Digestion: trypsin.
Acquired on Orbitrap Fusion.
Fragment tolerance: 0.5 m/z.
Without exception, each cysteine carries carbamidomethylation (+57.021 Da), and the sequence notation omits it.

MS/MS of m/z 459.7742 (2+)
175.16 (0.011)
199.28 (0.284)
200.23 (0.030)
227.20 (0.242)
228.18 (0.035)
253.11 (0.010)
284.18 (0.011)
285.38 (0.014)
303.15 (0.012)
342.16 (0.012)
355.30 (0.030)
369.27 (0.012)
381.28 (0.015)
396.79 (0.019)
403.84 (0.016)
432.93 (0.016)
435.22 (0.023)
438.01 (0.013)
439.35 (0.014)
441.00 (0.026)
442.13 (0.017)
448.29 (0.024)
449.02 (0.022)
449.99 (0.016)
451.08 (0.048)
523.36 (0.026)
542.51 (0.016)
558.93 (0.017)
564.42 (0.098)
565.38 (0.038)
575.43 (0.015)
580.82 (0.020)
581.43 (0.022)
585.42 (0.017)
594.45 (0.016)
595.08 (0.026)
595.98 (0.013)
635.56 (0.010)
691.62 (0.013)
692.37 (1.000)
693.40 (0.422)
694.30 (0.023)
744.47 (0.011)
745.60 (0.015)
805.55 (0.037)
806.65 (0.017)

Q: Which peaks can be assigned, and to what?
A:
  199.28 a2
  227.20 b2
  355.30 b4
  435.22 y3
  564.42 y4
  565.38 y4 13C
  692.37 y6
  693.40 y6 13C
  805.55 y7
  806.65 y7 13C

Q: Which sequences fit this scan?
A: IIGAEFIR
Reliability: 99%